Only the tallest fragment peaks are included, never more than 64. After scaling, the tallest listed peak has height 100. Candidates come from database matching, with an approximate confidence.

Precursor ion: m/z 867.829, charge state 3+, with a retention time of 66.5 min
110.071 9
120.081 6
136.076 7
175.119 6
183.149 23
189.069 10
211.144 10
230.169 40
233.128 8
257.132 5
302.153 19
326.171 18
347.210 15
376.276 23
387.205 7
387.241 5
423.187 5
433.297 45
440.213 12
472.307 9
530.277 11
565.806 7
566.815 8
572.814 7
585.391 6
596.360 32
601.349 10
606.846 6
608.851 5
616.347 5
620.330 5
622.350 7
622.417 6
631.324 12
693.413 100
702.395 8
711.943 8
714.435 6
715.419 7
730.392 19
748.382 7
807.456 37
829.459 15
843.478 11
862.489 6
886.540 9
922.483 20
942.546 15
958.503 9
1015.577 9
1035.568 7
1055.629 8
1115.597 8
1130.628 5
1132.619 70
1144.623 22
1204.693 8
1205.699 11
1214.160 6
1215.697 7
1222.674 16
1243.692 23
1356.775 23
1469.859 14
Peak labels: imm. Y (136.076) | LP-CO internal (183.149) | b2 (189.069) | LP internal (211.144) | whole tag (230.169) | b3 (302.153) | PLD internal (326.171) | y4++ (347.210) | y1 (376.276) | y2 (433.297) | PLDN internal (440.213) | NK[TMT6plex] internal (472.307) | y8++ (566.815) | b8++ (572.814) | INK[TMT6plex] internal (585.391) | y3 (596.360) | NK[TMT6plex]E internal (601.349) | K[TMT6plex]EE internal (616.347) | b9++ (622.350) | y4 (693.413) | INK[TMT6plex]E internal (714.435) | K[TMT6plex]EEV internal (715.419) | NK[TMT6plex]EE internal (730.392) | y5 (807.456) | b6 (886.540) | y6 (922.483) | b7 (1015.577) | y7 (1035.568) | y8-NH3 (1115.597) | y8 (1132.619) | b8 (1144.623) | a9 (1215.697) | b9 (1243.692) | b10 (1356.775) | b11 (1469.859)
Suggested sequence: MGLINK[TMT6plex]EEVLLPLDNPYGK[TMT6plex] (prob. 0.99)
Matched intensity: 75%
Bonds covered: 15 of 18
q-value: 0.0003
Protein match: Uricase (Uox, P25688)
Position in protein: 272-290
Protein's organism: Mus musculus
Order not shown by the fragments: M1-G2, I4-K6

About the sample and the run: Species: Mus musculus. Recorded for this sample: strain: C57BL/6N; sex: male and female mixed in TMT set. Peptides were generated by digestion with trypsin. MS instrument: Orbitrap Exploris 240 | fragmentation: HCD.